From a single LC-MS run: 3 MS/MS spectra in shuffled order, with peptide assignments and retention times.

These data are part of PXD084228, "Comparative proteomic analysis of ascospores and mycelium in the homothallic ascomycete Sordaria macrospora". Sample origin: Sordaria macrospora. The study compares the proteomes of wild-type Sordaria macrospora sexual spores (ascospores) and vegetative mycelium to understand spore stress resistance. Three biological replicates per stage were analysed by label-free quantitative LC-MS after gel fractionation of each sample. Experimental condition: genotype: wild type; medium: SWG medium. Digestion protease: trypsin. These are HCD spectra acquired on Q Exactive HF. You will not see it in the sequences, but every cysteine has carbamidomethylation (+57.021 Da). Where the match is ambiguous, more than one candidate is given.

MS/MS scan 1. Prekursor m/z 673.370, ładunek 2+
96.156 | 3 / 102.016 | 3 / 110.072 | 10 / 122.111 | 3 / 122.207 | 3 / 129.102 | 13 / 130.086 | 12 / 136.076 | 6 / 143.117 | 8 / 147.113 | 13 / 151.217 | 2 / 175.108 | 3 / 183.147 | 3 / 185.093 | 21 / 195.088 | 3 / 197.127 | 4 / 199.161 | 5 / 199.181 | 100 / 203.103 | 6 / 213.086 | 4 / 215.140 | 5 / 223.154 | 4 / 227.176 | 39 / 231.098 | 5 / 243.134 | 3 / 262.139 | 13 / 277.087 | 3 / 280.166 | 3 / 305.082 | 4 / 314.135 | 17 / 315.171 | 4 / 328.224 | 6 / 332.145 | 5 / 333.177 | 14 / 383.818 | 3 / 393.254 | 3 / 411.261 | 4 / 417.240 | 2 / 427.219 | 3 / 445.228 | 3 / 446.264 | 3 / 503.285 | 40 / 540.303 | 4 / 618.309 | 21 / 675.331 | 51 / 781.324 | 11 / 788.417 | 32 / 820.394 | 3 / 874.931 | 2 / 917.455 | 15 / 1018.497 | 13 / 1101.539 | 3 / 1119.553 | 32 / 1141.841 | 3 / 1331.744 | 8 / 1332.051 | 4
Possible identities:
#1 LITTEIGN[Deamidated]GLADK [0.99]
Annotation:
96.156 | 3 [unassigned] / 102.016 | 3 [unassigned] / 110.072 | 10 [unassigned] / 122.111 | 3 [unassigned] / 122.207 | 3 [unassigned] / 129.102 | 13 [y1-H2O] / 130.086 | 12 [y1-NH3] / 136.076 | 6 [unassigned] / 143.117 | 8 [unassigned] / 147.113 | 13 [y1] / 151.217 | 2 [unassigned] / 175.108 | 3 [TT-CO internal] / 183.147 | 3 [unassigned] / 185.093 | 21 [TT-H2O internal] / 195.088 | 3 [unassigned] / 197.127 | 4 [IT-H2O internal] / 199.161 | 5 [unassigned] / 199.181 | 100 [a2] / 203.103 | 6 [TT internal] / 213.086 | 4 [TE-H2O internal] / 215.140 | 5 [IT internal] / 223.154 | 4 [unassigned] / 227.176 | 39 [b2] / 231.098 | 5 [TE internal] / 243.134 | 3 [EI internal] / 262.139 | 13 [y2] / 277.087 | 3 [unassigned] / 280.166 | 3 [unassigned] / 305.082 | 4 [unassigned] / 314.135 | 17 [TTE-H2O internal] / 315.171 | 4 [y3-H2O] / 328.224 | 6 [b3] / 332.145 | 5 [TTE internal] / 333.177 | 14 [y3] / 383.818 | 3 [unassigned] / 393.254 | 3 [unassigned] / 411.261 | 4 [b4-H2O] / 417.240 | 2 [unassigned] / 427.219 | 3 [unassigned] / 445.228 | 3 [ITTE internal] / 446.264 | 3 [y4] / 503.285 | 40 [y5] / 540.303 | 4 [b5-H2O] / 618.309 | 21 [y6] / 675.331 | 51 [y7] / 781.324 | 11 [unassigned] / 788.417 | 32 [y8] / 820.394 | 3 [unassigned] / 874.931 | 2 [unassigned] / 917.455 | 15 [y9] / 1018.497 | 13 [y10] / 1101.539 | 3 [y11-H2O] / 1119.553 | 32 [y11] / 1141.841 | 3 [unassigned] / 1331.744 | 8 [unassigned] / 1332.051 | 4 [unassigned]
RT (min): 38.3

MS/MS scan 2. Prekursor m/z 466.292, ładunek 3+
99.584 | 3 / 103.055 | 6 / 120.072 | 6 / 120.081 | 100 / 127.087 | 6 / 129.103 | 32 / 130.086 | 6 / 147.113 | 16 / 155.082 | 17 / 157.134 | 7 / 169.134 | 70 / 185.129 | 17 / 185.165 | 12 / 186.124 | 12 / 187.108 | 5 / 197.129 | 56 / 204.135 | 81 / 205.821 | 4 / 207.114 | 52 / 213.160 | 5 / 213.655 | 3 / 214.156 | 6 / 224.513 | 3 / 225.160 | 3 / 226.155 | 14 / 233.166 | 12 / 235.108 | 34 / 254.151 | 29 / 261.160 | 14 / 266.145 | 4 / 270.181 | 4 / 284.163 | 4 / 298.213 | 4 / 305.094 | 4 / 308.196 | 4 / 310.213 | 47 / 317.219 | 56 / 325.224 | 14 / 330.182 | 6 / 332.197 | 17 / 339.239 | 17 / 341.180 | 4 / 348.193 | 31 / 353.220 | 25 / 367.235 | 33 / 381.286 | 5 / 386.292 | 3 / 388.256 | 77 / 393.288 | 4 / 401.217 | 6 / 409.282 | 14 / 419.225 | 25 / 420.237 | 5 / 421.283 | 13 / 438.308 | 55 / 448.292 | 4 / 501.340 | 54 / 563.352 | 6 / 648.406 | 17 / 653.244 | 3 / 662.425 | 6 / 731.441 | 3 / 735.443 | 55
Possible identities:
#1 PVLVGPVSFLALGK [0.99]
Annotation:
99.584 | 3 [unassigned] / 103.055 | 6 [unassigned] / 120.072 | 6 [unassigned] / 120.081 | 100 [Imm-F] / 127.087 | 6 [GP-CO internal] / 129.103 | 32 [y1-H2O] / 130.086 | 6 [y1-NH3] / 147.113 | 16 [y1] / 155.082 | 17 [GP internal] / 157.134 | 7 [LA-CO internal] / 169.134 | 70 [a2] / 185.129 | 17 [LA internal] / 185.165 | 12 [VL-CO internal] / 186.124 | 12 [y2-H2O] / 187.108 | 5 [y2-NH3] / 197.129 | 56 [b2] / 204.135 | 81 [y2] / 205.821 | 4 [unassigned] / 207.114 | 52 [SF-CO internal] / 213.160 | 5 [VL internal] / 213.655 | 3 [unassigned] / 214.156 | 6 [unassigned] / 224.513 | 3 [unassigned] / 225.160 | 3 [unassigned] / 226.155 | 14 [unassigned] / 233.166 | 12 [FL-CO internal] / 235.108 | 34 [SF internal] / 254.151 | 29 [VGP internal] / 261.160 | 14 [FL internal] / 266.145 | 4 [unassigned] / 270.181 | 4 [LVG internal] / 284.163 | 4 [PVS internal] / 298.213 | 4 [LAL internal] / 305.094 | 4 [unassigned] / 308.196 | 4 [unassigned] / 310.213 | 47 [b3] / 317.219 | 56 [y3] / 325.224 | 14 [unassigned] / 330.182 | 6 [SFL-H2O internal] / 332.197 | 17 [FLA internal] / 339.239 | 17 [unassigned] / 341.180 | 4 [GPVS internal] / 348.193 | 31 [SFL internal] / 353.220 | 25 [VGPV internal] / 367.235 | 33 [LVGP internal] / 381.286 | 5 [a4] / 386.292 | 3 [unassigned] / 388.256 | 77 [y4] / 393.288 | 4 [unassigned] / 401.217 | 6 [unassigned] / 409.282 | 14 [b4] / 419.225 | 25 [unassigned] / 420.237 | 5 [unassigned] / 421.283 | 13 [unassigned] / 438.308 | 55 [unassigned] / 448.292 | 4 [b5-H2O] / 501.340 | 54 [y5] / 563.352 | 6 [b6] / 648.406 | 17 [y6] / 653.244 | 3 [unassigned] / 662.425 | 6 [b7] / 731.441 | 3 [b8-H2O] / 735.443 | 55 [y7]
RT (min): 74.6

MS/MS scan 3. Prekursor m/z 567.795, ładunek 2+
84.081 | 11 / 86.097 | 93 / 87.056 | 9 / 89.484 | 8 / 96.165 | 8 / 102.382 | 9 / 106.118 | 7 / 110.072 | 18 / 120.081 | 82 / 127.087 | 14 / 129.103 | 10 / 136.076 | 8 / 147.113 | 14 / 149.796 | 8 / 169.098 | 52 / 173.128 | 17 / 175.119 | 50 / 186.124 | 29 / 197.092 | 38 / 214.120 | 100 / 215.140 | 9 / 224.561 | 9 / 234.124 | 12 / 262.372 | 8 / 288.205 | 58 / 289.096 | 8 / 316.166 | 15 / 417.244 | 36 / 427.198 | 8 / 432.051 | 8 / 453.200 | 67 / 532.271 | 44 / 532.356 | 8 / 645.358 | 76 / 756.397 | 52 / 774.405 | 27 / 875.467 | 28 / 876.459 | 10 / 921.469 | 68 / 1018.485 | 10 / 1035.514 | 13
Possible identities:
#1 VNFT[Formyl]IDEIR [0.90]
Annotation:
84.081 | 11 [unassigned] / 86.097 | 93 [Imm-L/I] / 87.056 | 9 [Imm-N] / 89.484 | 8 [unassigned] / 96.165 | 8 [unassigned] / 102.382 | 9 [unassigned] / 106.118 | 7 [unassigned] / 110.072 | 18 [unassigned] / 120.081 | 82 [Imm-F] / 127.087 | 14 [unassigned] / 129.103 | 10 [unassigned] / 136.076 | 8 [unassigned] / 147.113 | 14 [unassigned] / 149.796 | 8 [unassigned] / 169.098 | 52 [unassigned] / 173.128 | 17 [unassigned] / 175.119 | 50 [y1] / 186.124 | 29 [a2] / 197.092 | 38 [b2-NH3] / 214.120 | 100 [b2] / 215.140 | 9 [unassigned] / 224.561 | 9 [unassigned] / 234.124 | 12 [unassigned] / 262.372 | 8 [unassigned] / 288.205 | 58 [y2] / 289.096 | 8 [unassigned] / 316.166 | 15 [unassigned] / 417.244 | 36 [y3] / 427.198 | 8 [unassigned] / 432.051 | 8 [unassigned] / 453.200 | 67 [unassigned] / 532.271 | 44 [y4] / 532.356 | 8 [unassigned] / 645.358 | 76 [y5] / 756.397 | 52 [y6-H2O] / 774.405 | 27 [y6] / 875.467 | 28 [unassigned] / 876.459 | 10 [unassigned] / 921.469 | 68 [y7] / 1018.485 | 10 [y8-NH3] / 1035.514 | 13 [y8]
RT (min): 42.9